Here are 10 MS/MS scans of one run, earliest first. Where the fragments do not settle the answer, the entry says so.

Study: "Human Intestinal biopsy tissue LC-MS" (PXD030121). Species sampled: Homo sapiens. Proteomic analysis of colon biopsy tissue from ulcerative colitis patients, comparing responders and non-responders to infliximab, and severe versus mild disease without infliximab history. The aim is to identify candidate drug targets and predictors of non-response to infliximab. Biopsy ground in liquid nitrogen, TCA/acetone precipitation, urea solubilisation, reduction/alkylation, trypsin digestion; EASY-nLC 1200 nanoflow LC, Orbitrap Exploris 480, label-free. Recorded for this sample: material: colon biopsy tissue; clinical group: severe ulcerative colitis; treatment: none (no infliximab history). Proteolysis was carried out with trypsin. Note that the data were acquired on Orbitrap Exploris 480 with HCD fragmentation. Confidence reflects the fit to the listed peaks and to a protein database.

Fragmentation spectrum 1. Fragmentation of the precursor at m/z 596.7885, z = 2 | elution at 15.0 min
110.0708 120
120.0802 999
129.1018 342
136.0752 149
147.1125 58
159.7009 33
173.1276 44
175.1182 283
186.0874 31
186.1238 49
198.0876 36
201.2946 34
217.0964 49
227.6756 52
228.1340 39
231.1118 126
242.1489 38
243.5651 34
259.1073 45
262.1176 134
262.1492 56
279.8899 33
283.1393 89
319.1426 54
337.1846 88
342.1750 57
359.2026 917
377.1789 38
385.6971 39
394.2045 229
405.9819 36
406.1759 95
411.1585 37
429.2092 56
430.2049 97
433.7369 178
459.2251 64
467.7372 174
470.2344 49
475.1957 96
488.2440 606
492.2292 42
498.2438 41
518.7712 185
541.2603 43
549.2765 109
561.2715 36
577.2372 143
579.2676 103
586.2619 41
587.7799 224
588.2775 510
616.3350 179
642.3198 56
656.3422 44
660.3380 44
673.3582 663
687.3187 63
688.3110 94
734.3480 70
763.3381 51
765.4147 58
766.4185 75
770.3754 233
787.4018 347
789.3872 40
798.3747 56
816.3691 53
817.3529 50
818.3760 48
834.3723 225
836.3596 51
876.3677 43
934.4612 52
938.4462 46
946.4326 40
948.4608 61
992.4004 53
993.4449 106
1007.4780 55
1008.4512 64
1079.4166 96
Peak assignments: y1 at 175.1182, y2 at 262.1492, y3 at 359.2026, y4 at 488.2440, y5 at 616.3350, y6 at 673.3582, y6^2+ at 337.1846, y7 at 787.4018, y7^2+ at 394.2045, y8 at 934.4612, y8^2+ at 467.7372, b2 at 259.1073, b3 at 406.1759, b5 at 577.2372, b7 at 834.3723, y3-NH3 at 342.1750, y4-H2O at 470.2344, y7-NH3 at 770.3754, y8-NH3^2+ at 459.2251, b6-H2O at 687.3187, b6-NH3 at 688.3110, b7-H2O at 816.3691, b7-NH3 at 817.3529, a2 at 231.1118, precursor-H2O^2+ at 587.7799, precursor-NH3^2+ at 588.2775, int. GK at 186.1238, int. FN at 262.1176, int. NGKE at 429.2092, imm. F at 120.0802
Best match: (-18.01)-EFFNGKEPSR (0.75)
Measured neutral mass: 1191.562 Da

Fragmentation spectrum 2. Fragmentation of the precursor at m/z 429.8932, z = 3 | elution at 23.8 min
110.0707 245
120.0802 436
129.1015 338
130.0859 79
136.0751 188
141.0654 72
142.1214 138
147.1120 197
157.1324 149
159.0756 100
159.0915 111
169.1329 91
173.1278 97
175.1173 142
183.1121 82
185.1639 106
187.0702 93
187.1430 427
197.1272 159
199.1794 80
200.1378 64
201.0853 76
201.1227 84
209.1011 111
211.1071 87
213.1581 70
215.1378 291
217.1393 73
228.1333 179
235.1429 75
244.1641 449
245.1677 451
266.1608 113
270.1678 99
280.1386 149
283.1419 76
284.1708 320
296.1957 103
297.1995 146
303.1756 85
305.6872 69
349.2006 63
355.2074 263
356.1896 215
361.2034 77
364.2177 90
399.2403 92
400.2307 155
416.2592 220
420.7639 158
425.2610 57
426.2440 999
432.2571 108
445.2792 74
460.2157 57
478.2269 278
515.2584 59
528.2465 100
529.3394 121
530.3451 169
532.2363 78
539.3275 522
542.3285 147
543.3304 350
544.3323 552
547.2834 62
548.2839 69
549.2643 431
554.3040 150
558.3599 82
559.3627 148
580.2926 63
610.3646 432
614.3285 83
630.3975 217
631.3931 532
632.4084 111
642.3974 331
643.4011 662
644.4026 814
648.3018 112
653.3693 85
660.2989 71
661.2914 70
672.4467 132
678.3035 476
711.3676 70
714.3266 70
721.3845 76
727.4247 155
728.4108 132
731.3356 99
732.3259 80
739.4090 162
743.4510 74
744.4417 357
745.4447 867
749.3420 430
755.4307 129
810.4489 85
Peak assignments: y1 at 147.1120, y2 at 284.1708, y3 at 355.2074, y4 at 426.2440, y5 at 539.3275, y5^2+ at 270.1678, y6 at 610.3646, y6^2+ at 305.6872, y7 at 739.4090, y8 at 810.4489, y11^2+ at 580.2926, b4 at 478.2269, b5 at 549.2643, b6 at 678.3035, b7 at 749.3420, y1-H2O at 129.1015, y1-NH3 at 130.0859, y2-H2O at 266.1608, y7-H2O^2+ at 361.2034, b4-H2O at 460.2157, b5-NH3 at 532.2363, b6-H2O at 660.2989, b7-H2O at 731.3356, int. AAH at 280.1386, imm. H at 110.0707, imm. F at 120.0802
Best match: KSN(+0.98)FAEALAAHK (0.95)
Share of listed intensity explained: 34%
Bond coverage: 9 of 11
Measured neutral mass: 1286.658 Da

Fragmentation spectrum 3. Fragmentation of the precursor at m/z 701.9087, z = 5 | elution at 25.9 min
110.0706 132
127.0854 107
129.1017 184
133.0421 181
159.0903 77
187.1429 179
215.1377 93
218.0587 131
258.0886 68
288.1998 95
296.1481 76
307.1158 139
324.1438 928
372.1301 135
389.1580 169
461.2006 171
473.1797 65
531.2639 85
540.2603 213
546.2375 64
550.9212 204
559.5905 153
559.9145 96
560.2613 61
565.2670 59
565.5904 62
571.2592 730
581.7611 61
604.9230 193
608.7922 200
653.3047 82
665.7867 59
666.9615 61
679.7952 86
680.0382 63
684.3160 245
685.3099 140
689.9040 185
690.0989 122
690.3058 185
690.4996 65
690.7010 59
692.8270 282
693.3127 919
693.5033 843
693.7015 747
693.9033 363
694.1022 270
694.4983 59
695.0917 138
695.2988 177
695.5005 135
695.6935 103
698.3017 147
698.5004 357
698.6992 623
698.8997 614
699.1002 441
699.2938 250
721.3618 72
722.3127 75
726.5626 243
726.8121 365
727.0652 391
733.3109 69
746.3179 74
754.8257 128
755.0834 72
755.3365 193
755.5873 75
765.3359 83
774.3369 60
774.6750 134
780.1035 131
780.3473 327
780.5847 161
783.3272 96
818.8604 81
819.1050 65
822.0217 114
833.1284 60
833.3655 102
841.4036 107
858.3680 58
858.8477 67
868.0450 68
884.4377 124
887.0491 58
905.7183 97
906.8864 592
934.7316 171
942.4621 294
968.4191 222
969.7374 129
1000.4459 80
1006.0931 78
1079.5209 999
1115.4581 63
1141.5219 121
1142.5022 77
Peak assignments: y7 at 721.3618, y8 at 884.4377, y10 at 1141.5219, y10^2+ at 571.2592, y14^2+ at 858.3680, y15^2+ at 906.8864, y15^3+ at 604.9230, y19^3+ at 755.3365, y21^3+ at 822.0217, y24^3+ at 905.7183, y25^3+ at 934.7316, y26^3+ at 968.4191, y27^3+ at 1006.0931, b2 at 218.0587, b3 at 389.1580, b13^2+ at 690.3058, b14^2+ at 754.8257, b15^2+ at 783.3272, b16^3+ at 565.2670, y1-H2O at 129.1017, b3-NH3 at 372.1301, b4-NH3 at 473.1797, b7-NH3 at 774.3369, b14-NH3^2+ at 746.3179, a1 at 133.0421, precursor-H2O^5+ at 698.3017, precursor-NH3^5+ at 698.5004, imm. H at 110.0706, precursor-NH3^5+ iso1 at 698.6992, precursor-NH3^5+ iso2 at 698.8997, precursor-NH3^5+ iso3 at 699.1002
Best match: C(+57.02)GK(+43.01)TLTSGGHAEHEGKPYC(+57.02)NHPC(+57.02)YAAMFGPK (0.90)
Share of listed intensity explained: 34%
Bond coverage: 16 of 30
Measured neutral mass: 3504.507 Da

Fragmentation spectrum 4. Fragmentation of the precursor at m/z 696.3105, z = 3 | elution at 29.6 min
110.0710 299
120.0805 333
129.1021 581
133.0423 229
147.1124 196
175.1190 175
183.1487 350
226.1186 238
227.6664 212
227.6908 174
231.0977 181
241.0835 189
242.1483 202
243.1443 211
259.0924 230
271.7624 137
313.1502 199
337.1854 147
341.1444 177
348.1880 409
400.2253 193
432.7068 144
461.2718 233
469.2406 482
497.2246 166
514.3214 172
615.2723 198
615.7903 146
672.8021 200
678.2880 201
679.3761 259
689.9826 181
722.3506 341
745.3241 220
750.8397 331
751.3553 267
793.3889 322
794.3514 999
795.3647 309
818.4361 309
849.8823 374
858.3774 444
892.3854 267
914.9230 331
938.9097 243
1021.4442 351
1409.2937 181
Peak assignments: y1 at 147.1124, y3 at 348.1880, y4 at 461.2718, y8 at 818.4361, b8 at 745.3241, b9 at 892.3854, b10 at 1021.4442, y1-H2O at 129.1021, y2-H2O at 243.1443, precursor-H2O^3+ at 689.9826, imm. H at 110.0710, imm. F at 120.0805, imm. C(cam) at 133.0423
Best match: GSTAHFSGFESC(+57.02)SNGVISNK selected as M+1 (0.80)
Measured neutral mass: 2085.910 Da (M+1 peak)

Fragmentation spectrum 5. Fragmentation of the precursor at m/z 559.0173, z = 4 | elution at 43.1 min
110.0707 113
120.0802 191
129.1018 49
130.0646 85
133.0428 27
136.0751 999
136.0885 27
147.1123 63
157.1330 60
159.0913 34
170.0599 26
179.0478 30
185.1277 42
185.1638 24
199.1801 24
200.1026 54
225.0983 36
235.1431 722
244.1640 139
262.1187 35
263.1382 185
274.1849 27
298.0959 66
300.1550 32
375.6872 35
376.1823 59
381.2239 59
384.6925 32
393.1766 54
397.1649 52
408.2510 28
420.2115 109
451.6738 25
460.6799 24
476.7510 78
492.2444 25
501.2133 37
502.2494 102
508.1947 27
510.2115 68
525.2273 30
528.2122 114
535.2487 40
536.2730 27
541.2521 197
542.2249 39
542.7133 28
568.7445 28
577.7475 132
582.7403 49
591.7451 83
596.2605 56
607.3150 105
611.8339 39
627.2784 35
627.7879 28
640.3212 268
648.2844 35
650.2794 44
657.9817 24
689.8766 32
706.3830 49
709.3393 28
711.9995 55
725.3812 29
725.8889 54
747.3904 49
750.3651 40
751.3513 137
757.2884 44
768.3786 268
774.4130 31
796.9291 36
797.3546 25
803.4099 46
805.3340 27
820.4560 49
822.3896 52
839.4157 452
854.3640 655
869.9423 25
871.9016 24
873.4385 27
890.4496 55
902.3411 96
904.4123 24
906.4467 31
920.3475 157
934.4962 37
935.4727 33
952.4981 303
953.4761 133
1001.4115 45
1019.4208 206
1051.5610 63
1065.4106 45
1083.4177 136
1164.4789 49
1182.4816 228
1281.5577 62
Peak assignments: y1 at 147.1123, y2 at 244.1640, y3 at 381.2239, y4 at 541.2521, y5 at 640.3212, y6 at 768.3786, y6^2+ at 384.6925, y7 at 839.4157, y7^2+ at 420.2115, y8 at 952.4981, y8^2+ at 476.7510, y9 at 1051.5610, y15^2+ at 871.9016, y18^3+ at 711.9995, b2 at 263.1382, b9 at 1019.4208, b9^2+ at 510.2115, b10 at 1182.4816, b10^2+ at 591.7451, b11 at 1281.5577, y1-H2O at 129.1018, y6-NH3 at 751.3513, y6-NH3^2+ at 376.1823, y7-NH3 at 822.3896, y8-NH3 at 935.4727, b9-H2O at 1001.4115, b9-H2O^2+ at 501.2133, b10-H2O at 1164.4789, b10-H2O^2+ at 582.7403, a2 at 235.1431, int. LA-CO at 157.1330, int. LA at 185.1277, int. AQ at 200.1026, int. C(+57.02)H at 298.0959, int. VC(+57.02)H at 397.1649, imm. H at 110.0707, imm. C(cam) at 133.0428, imm. Y at 136.0751
Best match: VYDLHGSC(+57.02)SYVLAQVC(+57.02)HPK (0.99)
Share of listed intensity explained: 60%
Bond coverage: 13 of 18
Measured neutral mass: 2232.040 Da

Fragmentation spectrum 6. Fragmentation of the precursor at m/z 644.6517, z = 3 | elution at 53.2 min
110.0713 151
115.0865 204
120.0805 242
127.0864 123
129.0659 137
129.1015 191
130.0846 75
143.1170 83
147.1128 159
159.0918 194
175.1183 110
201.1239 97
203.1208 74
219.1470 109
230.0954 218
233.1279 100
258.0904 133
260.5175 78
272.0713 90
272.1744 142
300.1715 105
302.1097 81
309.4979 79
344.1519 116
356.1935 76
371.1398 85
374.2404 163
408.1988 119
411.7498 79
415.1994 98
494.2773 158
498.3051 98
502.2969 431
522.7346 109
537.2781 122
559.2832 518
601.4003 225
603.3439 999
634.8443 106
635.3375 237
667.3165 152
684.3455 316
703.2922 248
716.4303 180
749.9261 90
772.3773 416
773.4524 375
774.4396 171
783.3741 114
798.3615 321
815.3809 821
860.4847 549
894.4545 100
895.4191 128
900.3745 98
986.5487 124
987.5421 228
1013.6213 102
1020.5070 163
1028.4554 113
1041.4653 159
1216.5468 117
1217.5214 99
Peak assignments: y1 at 147.1128, y3 at 374.2404, y5 at 502.2969, y6 at 603.3439, y7 at 716.4303, y8 at 773.4524, y9 at 860.4847, y10 at 1020.5070, y11^2+ at 559.2832, b4 at 537.2781, b5 at 684.3455, b6 at 815.3809, b6^2+ at 408.1988, y1-H2O at 129.1015, y1-NH3 at 130.0846, b5-NH3 at 667.3165, b6-NH3 at 798.3615, b7-NH3 at 895.4191, int. GA at 129.0659, int. PC(+57.02)-CO at 230.0954, int. PC(+57.02) at 258.0904, int. GANI at 356.1935, imm. H at 110.0713, imm. F at 120.0805
Best match: K(+43.01)DIHFMPC(+57.02)SGLTGANIK (0.85)
Share of listed intensity explained: 57%
Bond coverage: 11 of 16
Measured neutral mass: 1930.933 Da

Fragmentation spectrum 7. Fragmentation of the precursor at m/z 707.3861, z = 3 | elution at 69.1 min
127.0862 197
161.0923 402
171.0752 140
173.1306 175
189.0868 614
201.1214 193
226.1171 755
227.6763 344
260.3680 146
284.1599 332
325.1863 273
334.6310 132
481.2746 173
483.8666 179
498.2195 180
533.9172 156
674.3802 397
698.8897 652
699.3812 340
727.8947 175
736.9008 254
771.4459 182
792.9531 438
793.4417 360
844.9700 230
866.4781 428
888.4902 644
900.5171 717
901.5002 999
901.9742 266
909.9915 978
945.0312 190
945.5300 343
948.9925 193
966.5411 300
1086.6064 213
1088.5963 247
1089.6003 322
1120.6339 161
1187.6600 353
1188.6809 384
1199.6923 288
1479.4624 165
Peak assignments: y3 at 481.2746, y13^2+ at 792.9531, y14^2+ at 866.4781, y15^2+ at 909.9915, y16^2+ at 966.5411, b2 at 189.0868, b16^2+ at 901.9742, y9-H2O at 1086.6064, y12-NH3^2+ at 727.8947, b2-H2O at 171.0752, b3-H2O at 284.1599, b8-H2O at 901.5002, a2 at 161.0923, int. LPN at 325.1863
Best match: TSLSFLNRPDLPNLAYKK(+43.01) (0.25) or TSLSFLNRPDLPNLAYK(+43.01)K (0.15)
Positional isomers that this scan does not fully resolve.
Measured neutral mass: 2119.136 Da

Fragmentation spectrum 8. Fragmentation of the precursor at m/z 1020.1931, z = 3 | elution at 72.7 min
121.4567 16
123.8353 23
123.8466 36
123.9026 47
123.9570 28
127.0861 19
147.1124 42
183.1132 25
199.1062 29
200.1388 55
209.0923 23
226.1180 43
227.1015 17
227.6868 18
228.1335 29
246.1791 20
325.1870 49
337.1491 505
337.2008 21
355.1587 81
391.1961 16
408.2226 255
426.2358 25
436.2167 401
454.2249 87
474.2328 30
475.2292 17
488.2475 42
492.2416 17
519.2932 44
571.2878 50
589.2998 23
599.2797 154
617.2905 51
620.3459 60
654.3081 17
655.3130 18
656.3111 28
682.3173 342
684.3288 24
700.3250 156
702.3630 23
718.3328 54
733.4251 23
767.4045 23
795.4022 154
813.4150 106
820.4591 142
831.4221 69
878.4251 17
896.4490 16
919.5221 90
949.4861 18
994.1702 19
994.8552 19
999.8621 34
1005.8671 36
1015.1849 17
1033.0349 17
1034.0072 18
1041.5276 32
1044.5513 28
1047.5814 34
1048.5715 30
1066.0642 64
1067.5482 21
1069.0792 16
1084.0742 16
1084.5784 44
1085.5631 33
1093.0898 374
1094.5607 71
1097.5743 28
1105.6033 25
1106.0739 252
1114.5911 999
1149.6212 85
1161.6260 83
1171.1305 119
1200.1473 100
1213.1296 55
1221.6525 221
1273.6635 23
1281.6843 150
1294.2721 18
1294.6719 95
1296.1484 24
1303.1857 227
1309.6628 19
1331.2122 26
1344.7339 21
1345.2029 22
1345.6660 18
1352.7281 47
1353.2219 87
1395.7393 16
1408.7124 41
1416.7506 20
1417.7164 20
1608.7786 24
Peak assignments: y1 at 147.1124, y2 at 246.1791, y4 at 519.2932, y5 at 620.3459, y6 at 733.4251, y7 at 820.4591, y8 at 919.5221, y9 at 1047.5814, y10 at 1161.6260, y18^2+ at 1066.0642, y19^2+ at 1114.5911, y20^2+ at 1171.1305, y21^2+ at 1221.6525, y22^2+ at 1303.1857, y23^2+ at 1352.7281, y24^2+ at 1416.7506, b2 at 227.1015, b3 at 355.1587, b4 at 454.2249, b5 at 617.2905, b6 at 718.3328, b7 at 831.4221, b14^2+ at 813.4150, b16^2+ at 949.4861, y19-NH3^2+ at 1106.0739, y21-NH3^2+ at 1213.1296, y22-NH3^2+ at 1294.6719, b2-H2O at 209.0923, b3-H2O at 337.1491, b4-H2O at 436.2167, b5-H2O at 599.2797, b6-H2O at 700.3250, b10-H2O at 1094.5607, b14-NH3 at 1608.7786, a2 at 199.1062, a4 at 426.2358, a5 at 589.2998, int. QV-CO at 200.1388, int. PQ at 226.1180, int. QV at 228.1335, int. PQV at 325.1870, int. QVY at 391.1961, int. PQVY at 488.2475, int. QVYT at 492.2416, int. PPSRDE at 682.3173, y23^2+ iso1 at 1353.2219
Best match: EPQVYTLPPSRDELTK(+43.01)NQVSLTC(+57.02)LVK (0.70)
Measured neutral mass: 3057.557 Da

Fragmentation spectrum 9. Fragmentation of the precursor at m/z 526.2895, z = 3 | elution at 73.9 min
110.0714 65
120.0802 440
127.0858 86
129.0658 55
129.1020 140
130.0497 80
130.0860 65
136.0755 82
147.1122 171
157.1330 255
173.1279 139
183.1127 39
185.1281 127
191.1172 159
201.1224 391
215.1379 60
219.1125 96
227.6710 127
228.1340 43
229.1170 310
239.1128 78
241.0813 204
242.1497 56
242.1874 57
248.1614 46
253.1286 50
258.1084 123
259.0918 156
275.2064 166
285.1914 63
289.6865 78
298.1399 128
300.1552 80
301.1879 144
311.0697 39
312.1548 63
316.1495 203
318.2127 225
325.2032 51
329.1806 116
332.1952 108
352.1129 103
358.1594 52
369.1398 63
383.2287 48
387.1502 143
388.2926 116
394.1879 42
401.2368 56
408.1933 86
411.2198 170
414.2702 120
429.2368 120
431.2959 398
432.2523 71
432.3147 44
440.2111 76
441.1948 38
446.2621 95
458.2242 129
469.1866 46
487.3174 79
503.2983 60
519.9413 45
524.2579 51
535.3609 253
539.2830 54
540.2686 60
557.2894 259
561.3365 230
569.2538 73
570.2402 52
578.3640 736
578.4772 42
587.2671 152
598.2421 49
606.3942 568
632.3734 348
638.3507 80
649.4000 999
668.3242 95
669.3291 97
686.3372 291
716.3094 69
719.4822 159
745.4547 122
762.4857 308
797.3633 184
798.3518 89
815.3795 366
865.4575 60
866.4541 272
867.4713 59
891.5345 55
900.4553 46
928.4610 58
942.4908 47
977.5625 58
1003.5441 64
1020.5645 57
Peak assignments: y1 at 147.1122, y2 at 318.2127, y3 at 431.2959, y4 at 578.3640, y4^2+ at 289.6865, y5 at 649.4000, y5^2+ at 325.2032, y6 at 762.4857, y7 at 891.5345, y7^2+ at 446.2621, y8 at 1020.5645, b2 at 229.1170, b3 at 316.1495, b4 at 429.2368, b5 at 557.2894, b6 at 686.3372, b7 at 815.3795, b8 at 928.4610, y1-H2O at 129.1020, y1-NH3 at 130.0860, y2-NH3 at 301.1879, y3-NH3 at 414.2702, y4-NH3 at 561.3365, y5-NH3 at 632.3734, y6-NH3 at 745.4547, y8-NH3 at 1003.5441, b3-H2O at 298.1399, b4-H2O at 411.2198, b5-H2O at 539.2830, b5-NH3 at 540.2686, b6-H2O at 668.3242, b7-H2O at 797.3633, b7-NH3 at 798.3518, a2 at 201.1224, a4 at 401.2368, int. IA-CO at 157.1330, int. IA at 185.1281, int. AF-CO at 191.1172, int. AF at 219.1125, int. EE-H2O at 241.0813, int. LQ at 242.1497, int. QE at 258.1084, int. EE at 259.0918, int. LK(+43.01) at 285.1914, int. SLQ at 329.1806, int. IAF at 332.1952, int. QEE-H2O at 369.1398, int. QEE at 387.1502, int. ESLQ at 458.2242, int. AFLK(+43.01) at 503.2983, imm. F at 120.0802
Best match: VESLQEEIAFLK(+43.01)K (0.90)
Share of listed intensity explained: 68%
Bond coverage: 11 of 12
Measured neutral mass: 1575.847 Da

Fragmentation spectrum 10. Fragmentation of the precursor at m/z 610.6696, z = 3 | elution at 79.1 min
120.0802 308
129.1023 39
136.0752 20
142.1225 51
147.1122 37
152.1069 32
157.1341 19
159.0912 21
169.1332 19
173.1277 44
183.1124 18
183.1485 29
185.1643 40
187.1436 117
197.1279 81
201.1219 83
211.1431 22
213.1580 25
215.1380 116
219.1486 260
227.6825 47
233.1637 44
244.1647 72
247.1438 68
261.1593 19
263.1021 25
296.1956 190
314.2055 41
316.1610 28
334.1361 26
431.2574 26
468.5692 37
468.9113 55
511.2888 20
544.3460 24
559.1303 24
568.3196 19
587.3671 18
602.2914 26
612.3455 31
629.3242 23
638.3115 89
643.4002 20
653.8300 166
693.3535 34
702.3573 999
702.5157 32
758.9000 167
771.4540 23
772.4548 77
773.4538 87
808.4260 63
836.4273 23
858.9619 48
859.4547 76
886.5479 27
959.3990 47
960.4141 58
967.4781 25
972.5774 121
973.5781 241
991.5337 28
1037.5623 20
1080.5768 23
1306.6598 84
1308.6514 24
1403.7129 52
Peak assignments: y1 at 147.1122, y9 at 967.4781, y10 at 1080.5768, y12 at 1306.6598, y12^2+ at 653.8300, y13 at 1403.7129, y13^2+ at 702.3573, y14^2+ at 758.9000, y15^2+ at 808.4260, y16^2+ at 858.9619, b2 at 215.1380, b3 at 314.2055, y1-H2O at 129.1023, y13-H2O^2+ at 693.3535, b2-H2O at 197.1279, b3-H2O at 296.1956, a2 at 187.1436, int. TV-CO at 173.1277, int. TV-H2O at 183.1124, int. LP-CO at 183.1485, int. VL-CO at 185.1643, int. TV at 201.1219, int. LP at 211.1431, int. VL at 213.1580
Best match: LTVLPPELGNLDLTGQK and a sodium ion in place of a proton (+21.982 Da), position not fixed by the fragments (0.90)
Measured neutral mass: 1828.987 Da